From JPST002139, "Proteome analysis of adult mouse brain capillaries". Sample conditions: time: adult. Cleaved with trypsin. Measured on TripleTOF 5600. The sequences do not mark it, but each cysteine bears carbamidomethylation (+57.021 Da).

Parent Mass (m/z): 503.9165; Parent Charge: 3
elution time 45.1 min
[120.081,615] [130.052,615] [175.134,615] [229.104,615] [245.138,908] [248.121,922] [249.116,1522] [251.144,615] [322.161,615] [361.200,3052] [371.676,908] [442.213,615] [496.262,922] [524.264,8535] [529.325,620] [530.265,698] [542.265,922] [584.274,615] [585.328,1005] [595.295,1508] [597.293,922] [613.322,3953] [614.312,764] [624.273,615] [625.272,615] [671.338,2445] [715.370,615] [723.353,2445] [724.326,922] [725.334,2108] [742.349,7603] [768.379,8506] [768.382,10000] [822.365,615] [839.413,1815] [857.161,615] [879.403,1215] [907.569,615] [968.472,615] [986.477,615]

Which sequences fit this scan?
QHIYAEPFYWR
Assignment confidence: high

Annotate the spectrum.
768.382 is y5, 524.264 is y3, 742.349 is b6, 361.200 is y2, 671.338 is y4, 725.334 is b6-NH3, 839.413 is b7, 595.295 is b5-H2O, 879.403 is y6-H2O, 542.265 is b4, 371.676 is b6++, 120.081 is imm. F, 822.365 is b7-NH3, 968.472 is y7, 986.477 is b8

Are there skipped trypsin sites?
None.